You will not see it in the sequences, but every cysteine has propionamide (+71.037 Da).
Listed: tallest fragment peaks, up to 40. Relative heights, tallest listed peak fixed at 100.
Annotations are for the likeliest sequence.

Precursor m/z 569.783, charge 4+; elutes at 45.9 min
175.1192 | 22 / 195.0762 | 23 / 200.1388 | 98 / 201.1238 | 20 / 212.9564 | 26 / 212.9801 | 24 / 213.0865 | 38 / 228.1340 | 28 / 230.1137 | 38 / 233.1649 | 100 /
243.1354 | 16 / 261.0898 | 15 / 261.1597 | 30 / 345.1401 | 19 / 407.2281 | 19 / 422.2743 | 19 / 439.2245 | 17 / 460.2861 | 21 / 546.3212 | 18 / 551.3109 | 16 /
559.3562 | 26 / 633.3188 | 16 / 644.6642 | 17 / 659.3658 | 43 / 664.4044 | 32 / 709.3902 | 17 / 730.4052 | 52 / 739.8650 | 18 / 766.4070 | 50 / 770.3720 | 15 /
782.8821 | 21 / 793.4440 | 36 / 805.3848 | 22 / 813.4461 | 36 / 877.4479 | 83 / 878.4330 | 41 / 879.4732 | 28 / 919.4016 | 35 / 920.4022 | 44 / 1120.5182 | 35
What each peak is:
b2	230.1137
b2-NH3	213.0865
y6	793.4440
b17-NH3 2+	919.4016
y5	664.4044
y13 2+	782.8821
b3	345.1401
y3	422.2743
y17 3+	644.6642
y10 2+	633.3188
Top candidate: TQDPAKAPN[Deamidated]SPDM[Oxidation]LEIEFKK
Certainty: fair
Not ruled out: none in contention

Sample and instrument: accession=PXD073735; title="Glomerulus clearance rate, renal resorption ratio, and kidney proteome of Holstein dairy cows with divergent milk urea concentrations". The sample was taken from Bos taurus. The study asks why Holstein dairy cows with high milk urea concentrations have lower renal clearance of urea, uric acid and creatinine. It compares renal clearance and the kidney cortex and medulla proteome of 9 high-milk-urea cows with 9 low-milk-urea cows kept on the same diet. Sample details: strain: German Holstein; material: kidney cortex and medulla; medium: total mixed ration, 15% crude protein. Proteins were digested with trypsin. The instrument used was Q Exactive HF.